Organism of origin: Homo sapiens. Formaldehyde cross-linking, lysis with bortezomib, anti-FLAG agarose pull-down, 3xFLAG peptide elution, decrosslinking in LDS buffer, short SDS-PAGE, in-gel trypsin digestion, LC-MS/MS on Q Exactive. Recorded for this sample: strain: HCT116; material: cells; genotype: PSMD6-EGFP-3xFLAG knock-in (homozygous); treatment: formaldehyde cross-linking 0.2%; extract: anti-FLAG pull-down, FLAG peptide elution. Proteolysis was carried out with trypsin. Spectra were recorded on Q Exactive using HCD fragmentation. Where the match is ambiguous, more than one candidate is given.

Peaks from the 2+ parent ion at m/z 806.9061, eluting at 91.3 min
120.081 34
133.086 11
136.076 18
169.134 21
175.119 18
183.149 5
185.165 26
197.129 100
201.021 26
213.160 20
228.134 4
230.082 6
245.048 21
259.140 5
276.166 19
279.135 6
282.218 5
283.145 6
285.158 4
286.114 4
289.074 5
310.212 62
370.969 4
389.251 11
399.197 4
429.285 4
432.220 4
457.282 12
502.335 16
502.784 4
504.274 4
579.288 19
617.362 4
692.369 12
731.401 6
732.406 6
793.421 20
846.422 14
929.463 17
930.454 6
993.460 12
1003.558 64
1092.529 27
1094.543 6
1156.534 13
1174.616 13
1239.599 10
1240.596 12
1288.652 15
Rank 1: [Delta:H(2)C(2)]-IGLFYM[Oxidation]DNDLITR [90%]
Monoisotopic mass: 1611.7967 Da
Precursor error: +0.6 ppm
Matched intensity: 56%
Bond coverage: 10 of 12
Protein: 26S proteasome non-ATPase regulatory subunit 6 (PSMD6, Q15008)
Taxon: Homo sapiens
Measured neutral mass: 1611.798 Da
Order taken from the database: I1-G2, M6-D7
Fragment annotation: y1 (175.119) | y2 (276.166) | y3 (389.251) | y4 (502.335) | y5 (617.362) | y6 (731.401) | y8 (993.460) | y9 (1156.534) | b2 (197.129) | b3 (310.212) | b4 (457.282) | y2-NH3 (259.140) | y8-CH4SO (929.463) | y9-CH4SO (1092.529) | y10-CH4SO (1239.599) | a2 (169.134) | a3 (282.218) | a4 (429.285) | immonium F (120.081) | immonium Y (136.076) | y10-CH4SO 13C (1240.596)